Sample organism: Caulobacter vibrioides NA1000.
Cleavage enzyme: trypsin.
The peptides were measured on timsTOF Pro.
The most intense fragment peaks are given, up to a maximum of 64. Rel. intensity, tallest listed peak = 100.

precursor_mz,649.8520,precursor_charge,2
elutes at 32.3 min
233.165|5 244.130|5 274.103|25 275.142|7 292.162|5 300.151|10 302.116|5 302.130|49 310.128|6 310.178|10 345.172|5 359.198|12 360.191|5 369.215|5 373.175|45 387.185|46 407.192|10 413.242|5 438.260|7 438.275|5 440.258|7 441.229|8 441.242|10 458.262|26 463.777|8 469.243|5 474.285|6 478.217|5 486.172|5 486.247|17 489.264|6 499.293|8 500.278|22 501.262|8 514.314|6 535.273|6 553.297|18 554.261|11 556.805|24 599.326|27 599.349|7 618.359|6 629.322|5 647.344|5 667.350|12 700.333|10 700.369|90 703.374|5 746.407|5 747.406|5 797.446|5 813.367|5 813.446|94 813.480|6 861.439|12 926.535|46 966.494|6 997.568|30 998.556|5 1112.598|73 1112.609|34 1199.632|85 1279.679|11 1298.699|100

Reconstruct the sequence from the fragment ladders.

The precursor sits at m/z 649.8520 with charge 2+, so the neutral mass is 1297.689 Da.

y series, C-terminal end first, starting from the mass of water plus a proton (19.018):
y2 310.178: +291.160 = a gap that could be K + Y
y3 438.275: +128.097 = K
y4 553.297: +115.022 = D
y5 700.369: +147.072 = F
y6 813.446: +113.077 = L/I
y7 926.535: +113.089 = L/I
y8 997.568: +71.033 = A
y9 1112.598: +115.030 = D
y10 1199.632: +87.034 = S
From: last y ion; to: whole peptide (MH+); difference: 99.06 = V

b ladder, read from the N-terminal end, beginning with a proton (1.007):
b? 302.130: +301.123 = a gap that could be D + W
b? 373.175: +71.045 = A
b? 486.247: +113.072 = L/I
b? 599.349: +113.102 = L/I
b? 746.407: +147.058 = F
b? 861.439: +115.032 = D
Whole peptide (MH+, less water) minus the last b ion: 419.25 = a gap, left open

These steps get as far as VSDALLFDK{291.160}, leaving the gaps open. L = Leu or Ile.

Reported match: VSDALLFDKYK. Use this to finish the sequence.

- YK: calculated 291.158, observed 291.160
Peptide mass: 1297.692 Da (calculated).

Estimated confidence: 0.99
Marked peaks:
  244.130 internal-DK
  274.103 internal-SDA
  302.130 b(3)
  310.178 y(2)
  373.175 b(4)
  407.192 internal-DKY
  413.242 internal-DALL
  438.275 y(3)
  458.262 a(5)
  463.777 y(7)^2
  486.247 b(5)
  499.293 y(8)^2
  553.297 y(4)
  554.261 internal-FDKY
  556.805 y(9)^2
  599.349 b(6)
  700.369 y(5)
  746.407 b(7)
  813.446 y(6)
  861.439 b(8)
  926.535 y(7)
  997.568 y(8)
  1112.598 y(9)
  1199.632 y(10)
  1298.699 precursor